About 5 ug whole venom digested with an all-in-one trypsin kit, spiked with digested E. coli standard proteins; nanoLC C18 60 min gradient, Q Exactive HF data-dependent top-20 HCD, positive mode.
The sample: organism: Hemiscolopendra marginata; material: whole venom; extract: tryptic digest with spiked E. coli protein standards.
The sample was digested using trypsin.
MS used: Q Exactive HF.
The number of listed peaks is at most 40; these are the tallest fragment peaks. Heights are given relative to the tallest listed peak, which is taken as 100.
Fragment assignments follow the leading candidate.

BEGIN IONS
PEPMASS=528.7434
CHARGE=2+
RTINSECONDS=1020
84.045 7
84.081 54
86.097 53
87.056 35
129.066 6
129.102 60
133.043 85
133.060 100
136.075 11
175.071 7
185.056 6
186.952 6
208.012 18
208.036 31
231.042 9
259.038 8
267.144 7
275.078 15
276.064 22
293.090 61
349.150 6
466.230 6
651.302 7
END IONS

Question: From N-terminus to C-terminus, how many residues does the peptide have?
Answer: 9 residues.

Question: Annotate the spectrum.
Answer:
84.045  imm Q-NH3
84.081  imm K-NH3
86.097  imm L/I
87.056  imm N
133.043  imm C(cam)
133.060  y1
136.075  imm Y
175.071  b2
275.078  y2-H2O
276.064  y2-NH3
293.090  y2
349.150  internal YQG
466.230  b4
651.302  b6

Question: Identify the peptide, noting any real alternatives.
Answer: SSKYQGLC(+57.02)N (0.99)

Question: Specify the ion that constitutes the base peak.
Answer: The ion at m/z 133.060 is y1, corresponding to the last residue (N), charge 1+.